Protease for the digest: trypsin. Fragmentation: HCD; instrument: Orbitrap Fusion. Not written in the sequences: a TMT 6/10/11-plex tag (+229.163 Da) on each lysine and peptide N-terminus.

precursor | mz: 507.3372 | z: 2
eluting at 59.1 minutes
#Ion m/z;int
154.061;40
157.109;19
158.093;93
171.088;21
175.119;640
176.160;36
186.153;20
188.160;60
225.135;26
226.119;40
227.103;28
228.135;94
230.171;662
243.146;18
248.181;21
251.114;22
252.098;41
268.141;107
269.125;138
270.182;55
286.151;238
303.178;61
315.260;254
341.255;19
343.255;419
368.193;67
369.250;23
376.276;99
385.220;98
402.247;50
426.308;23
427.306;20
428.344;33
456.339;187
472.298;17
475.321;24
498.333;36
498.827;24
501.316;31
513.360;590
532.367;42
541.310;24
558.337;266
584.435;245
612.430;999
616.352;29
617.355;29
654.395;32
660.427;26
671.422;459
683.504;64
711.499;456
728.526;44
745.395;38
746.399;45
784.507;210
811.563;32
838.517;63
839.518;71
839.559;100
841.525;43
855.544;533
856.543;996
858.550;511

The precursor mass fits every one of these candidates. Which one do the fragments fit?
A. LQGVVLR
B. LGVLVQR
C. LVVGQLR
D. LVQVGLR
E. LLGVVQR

Candidate E.

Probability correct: 99%
Fragment assignments: {"y1": 175.119, "y2": 303.178, "y3": 402.247, "y4": 501.316, "y5": 558.337, "y6": 671.422, "b1": 343.255, "b2": 456.339, "b3": 513.360, "b4": 612.430, "b5": 711.499, "b6": 839.559, "y1-H2O": 157.109, "y1-NH3": 158.093, "y2-NH3": 286.151, "y3-NH3": 385.220, "y5-NH3": 541.310, "y6-NH3": 654.395, "a1": 315.260, "a2": 428.344, "a4": 584.435, "a5": 683.504, "a6": 811.563, "precursor-H2O^2": 498.333, "precursor-NH3^2": 498.827, "internal VQ": 228.135, "internal LGV": 270.182, "internal LGVV": 369.250, "tag ion": 230.171}